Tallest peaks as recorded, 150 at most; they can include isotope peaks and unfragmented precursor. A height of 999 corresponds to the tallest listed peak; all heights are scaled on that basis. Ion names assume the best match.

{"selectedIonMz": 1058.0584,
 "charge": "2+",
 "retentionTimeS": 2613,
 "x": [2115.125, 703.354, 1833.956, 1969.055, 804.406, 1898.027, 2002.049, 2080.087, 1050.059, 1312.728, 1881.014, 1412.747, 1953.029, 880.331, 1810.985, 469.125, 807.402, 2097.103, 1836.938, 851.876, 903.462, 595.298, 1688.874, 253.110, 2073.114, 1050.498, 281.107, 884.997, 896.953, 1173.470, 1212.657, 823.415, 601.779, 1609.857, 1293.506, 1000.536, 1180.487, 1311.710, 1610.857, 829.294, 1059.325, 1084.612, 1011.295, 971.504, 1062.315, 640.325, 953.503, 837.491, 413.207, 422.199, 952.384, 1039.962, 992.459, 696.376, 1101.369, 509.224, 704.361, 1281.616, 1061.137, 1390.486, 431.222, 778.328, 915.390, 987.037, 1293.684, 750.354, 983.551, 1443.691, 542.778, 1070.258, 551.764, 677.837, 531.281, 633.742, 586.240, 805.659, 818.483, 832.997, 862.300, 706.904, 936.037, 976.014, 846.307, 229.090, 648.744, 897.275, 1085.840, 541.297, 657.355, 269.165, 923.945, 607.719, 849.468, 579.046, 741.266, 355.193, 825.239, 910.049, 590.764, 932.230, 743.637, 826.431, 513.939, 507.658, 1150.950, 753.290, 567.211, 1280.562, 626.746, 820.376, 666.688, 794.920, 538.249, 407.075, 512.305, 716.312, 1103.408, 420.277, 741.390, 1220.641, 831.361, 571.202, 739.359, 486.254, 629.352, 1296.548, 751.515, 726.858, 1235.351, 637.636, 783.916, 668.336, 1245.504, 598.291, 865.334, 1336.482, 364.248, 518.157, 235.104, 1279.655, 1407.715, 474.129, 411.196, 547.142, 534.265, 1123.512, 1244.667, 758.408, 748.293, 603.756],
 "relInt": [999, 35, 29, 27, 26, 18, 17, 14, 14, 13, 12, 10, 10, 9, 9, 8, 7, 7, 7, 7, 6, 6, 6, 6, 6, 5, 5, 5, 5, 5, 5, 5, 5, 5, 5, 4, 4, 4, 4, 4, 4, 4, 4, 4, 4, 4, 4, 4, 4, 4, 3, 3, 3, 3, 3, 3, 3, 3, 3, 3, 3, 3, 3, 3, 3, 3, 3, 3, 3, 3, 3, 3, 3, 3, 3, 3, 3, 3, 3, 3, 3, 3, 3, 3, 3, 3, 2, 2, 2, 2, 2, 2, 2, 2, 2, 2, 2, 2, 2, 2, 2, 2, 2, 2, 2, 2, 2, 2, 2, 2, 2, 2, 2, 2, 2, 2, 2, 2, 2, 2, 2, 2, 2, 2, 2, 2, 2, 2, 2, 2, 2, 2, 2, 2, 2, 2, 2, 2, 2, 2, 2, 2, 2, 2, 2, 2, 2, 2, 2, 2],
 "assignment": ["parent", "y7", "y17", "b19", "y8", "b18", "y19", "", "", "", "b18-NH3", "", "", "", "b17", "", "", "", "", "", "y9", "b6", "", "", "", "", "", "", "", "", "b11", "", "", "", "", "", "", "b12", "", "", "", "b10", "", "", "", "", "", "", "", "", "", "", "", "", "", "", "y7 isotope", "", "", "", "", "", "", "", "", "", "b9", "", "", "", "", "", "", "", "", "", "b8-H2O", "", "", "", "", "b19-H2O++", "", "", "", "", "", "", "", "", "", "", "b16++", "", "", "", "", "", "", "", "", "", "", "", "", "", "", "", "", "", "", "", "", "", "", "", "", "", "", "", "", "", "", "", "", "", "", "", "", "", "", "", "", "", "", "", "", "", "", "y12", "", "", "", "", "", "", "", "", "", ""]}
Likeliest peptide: IPAPTDLKFTQVTPTSLSAQ
Assignment confidence: probable, 90%
PTMs: none | Elemental formula: C95H155N23O31 | Cleavages seen: 13 of 19 | From protein: Fibronectin (FN1, P02751) | Position in protein: 1813-1832

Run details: This one is from Homo sapiens. Recorded for this sample: material: pleural effusion cells; clinical group: epithelioid malignant pleural mesothelioma; extract: HLA class I peptides (W6/32 immunoprecipitation). These are peptides measured without any protease digest. The instrument was Bruker Daltonics timsTOF series.